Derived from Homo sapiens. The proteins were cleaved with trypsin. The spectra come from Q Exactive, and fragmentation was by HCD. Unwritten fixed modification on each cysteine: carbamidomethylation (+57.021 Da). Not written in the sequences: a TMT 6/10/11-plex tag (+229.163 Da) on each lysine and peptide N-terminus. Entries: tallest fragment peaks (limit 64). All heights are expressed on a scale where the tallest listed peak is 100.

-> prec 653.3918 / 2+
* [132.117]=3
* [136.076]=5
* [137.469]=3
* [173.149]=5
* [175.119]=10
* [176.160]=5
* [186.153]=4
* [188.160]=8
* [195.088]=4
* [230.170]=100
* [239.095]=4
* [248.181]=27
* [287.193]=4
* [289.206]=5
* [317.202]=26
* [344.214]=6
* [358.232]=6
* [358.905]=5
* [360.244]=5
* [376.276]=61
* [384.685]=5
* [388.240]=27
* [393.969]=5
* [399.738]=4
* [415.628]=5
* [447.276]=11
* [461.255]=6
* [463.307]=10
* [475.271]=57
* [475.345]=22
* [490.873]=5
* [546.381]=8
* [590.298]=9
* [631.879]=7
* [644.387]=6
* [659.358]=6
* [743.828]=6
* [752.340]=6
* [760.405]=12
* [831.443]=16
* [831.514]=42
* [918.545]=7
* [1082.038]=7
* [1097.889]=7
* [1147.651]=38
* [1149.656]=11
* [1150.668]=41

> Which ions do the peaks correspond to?
230.17 [whole tag] | 376.28 [y_1+] | 475.27 [b_3+] | 831.51 [y_6+] | 388.24 [b_2+] | 317.20 [b_1+] | 475.35 [y_2+] | 831.44 [b_7+] | 760.41 [b_6+] | 447.28 [a_3+] | 546.38 [y_3+] | 918.55 [y_7+] | 659.36 [b_5+] | 644.39 [precursor-H2O++] | 289.21 [a_1+] | 360.24 [a_2+]

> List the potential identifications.
#1 SASPSTAVK	99%

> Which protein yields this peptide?
Mitochondria-eating protein (SPATA18, Q8TC71), residues 274 to 282.

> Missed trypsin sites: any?
Missed sites: 0.

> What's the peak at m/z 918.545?
Peak m/z 918.545 -> y_7+: the last 7 residues (SPSTAVK), charge 1+.